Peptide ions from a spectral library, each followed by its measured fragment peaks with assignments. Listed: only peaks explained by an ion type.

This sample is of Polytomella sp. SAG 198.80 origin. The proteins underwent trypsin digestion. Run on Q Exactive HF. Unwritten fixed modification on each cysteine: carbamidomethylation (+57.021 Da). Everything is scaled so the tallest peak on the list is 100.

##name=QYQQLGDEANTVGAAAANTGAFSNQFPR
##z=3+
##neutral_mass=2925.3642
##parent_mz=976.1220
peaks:
272.170 ... 8% "y2"
403.159 ... 9% "b3-NH3"
419.238 ... 7% "y3"
420.184 ... 6% "b3"
531.216 ... 12% "b4-NH3"
548.236 ... 6% "b4"
644.300 ... 17% "b5-NH3"
661.332 ... 16% "b5"
748.368 ... 23% "y6"
815.353 ... 5% "b7-H2O"
833.384 ... 8% "b7"
878.415 ... 6% "y7-NH3"
895.435 ... 43% "y7"
944.407 ... 11% "b8-H2O"
962.417 ... 11% "b8"
966.469 ... 25% "y8"
1015.446 ... 15% "b9-H2O"
1023.494 ... 88% "y9"
1106.527 ... 6% "y10-H2O"
1124.544 ... 48% "y10"
1220.562 ... 41% "y11-H2O"
1230.530 ... 26% "b11-H2O"
1238.581 ... 100% "y11"
1292.580 ... 36% "y12-NH3"
1309.617 ... 90% "y12"
1363.626 ... 35% "y13-NH3"
1380.656 ... 75% "y13"
1434.662 ... 17% "y14-NH3"
1451.676 ... 38% "y14"
1561.719 ... 20% "y16-H2O"
1579.742 ... 66% "y16"
$$$$
Match confidence: confident

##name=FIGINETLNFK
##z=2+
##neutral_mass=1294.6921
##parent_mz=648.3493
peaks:
120.080 ... 20% "immonium F"
129.101 ... 6% "y1-H2O"
130.086 ... 2% "y1-NH3"
147.112 ... 3% "y1"
233.163 ... 28% "a2"
261.158 ... 9% "b2"
294.177 ... 6% "y2"
318.178 ... 11% "b3"
327.128 ... 3% "int(NET-H2O)"
345.137 ... 4% "int(NET)"
391.193 ... 4% "y3-NH3"
408.221 ... 17% "y3"
622.347 ... 11% "y5"
751.399 ... 6% "y6"
865.432 ... 38% "y7"
1035.537 ... 100% "y9"
$$$$
Match confidence: confident

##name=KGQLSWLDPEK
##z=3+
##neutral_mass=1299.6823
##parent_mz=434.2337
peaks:
129.102 ... 8% "y1-H2O"
147.113 ... 9% "y1"
159.091 ... 22% "immonium W"
258.144 ... 9% "y2-H2O"
276.157 ... 6% "y2"
314.180 ... 8% "b3"
355.197 ... 5% "y3-H2O"
373.207 ... 100% "y3"
427.265 ... 10% "b4"
488.231 ... 14% "y4"
496.284 ... 8% "b5-H2O"
514.296 ... 14% "b5"
601.323 ... 19% "y5"
787.396 ... 18% "y6"
$$$$
Match confidence: confident